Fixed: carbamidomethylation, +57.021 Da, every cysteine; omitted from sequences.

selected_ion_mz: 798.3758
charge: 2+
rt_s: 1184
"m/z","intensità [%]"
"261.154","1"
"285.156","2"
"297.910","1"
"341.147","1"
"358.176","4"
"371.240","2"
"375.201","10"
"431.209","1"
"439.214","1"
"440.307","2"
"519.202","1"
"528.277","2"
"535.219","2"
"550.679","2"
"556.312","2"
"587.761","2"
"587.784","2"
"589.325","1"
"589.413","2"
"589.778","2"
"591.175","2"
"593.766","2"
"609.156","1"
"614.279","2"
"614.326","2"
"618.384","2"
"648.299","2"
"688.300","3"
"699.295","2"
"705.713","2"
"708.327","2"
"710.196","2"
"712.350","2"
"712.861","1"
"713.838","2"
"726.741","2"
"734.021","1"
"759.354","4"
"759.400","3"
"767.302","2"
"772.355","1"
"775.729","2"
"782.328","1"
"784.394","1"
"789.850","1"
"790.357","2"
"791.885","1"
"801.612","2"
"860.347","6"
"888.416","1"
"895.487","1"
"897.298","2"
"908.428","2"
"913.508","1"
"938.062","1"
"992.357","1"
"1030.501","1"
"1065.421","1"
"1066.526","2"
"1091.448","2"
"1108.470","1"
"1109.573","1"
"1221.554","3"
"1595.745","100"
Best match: GDSNRTNDFTINNK
P(correct): 90%
Competing matches: none
Mods: none; Formula: C64H102N22O26; Mass error: +2.2 ppm; Cleavages seen: 7 of 13; Observed mass: 1594.737 Da; Order not fixed by the main ion series: G1-D2, S3-R5, T6-D8, N13-K14
Marked peaks: 261.154 [y(2)] | 358.176 [y(3)-NH3] | 375.201 [y(3)] | 589.325 [y(5)] | 712.350 [y(12)++] | 789.850 [precursor-NH3++] | 790.357 [precursor-NH3++ isotope] | 860.347 [b(8)] | 1066.526 [y(9)] | 1091.448 [b(10)-NH3] | 1108.470 [b(10)] | 1221.554 [b(11)] | 1595.745 [precursor]

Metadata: Sample: Caulobacter vibrioides NA1000. Sample conditions: strain: NA1000; material: whole cells. Protein digestion was performed with trypsin. What were the spectra measured on? timsTOF Pro.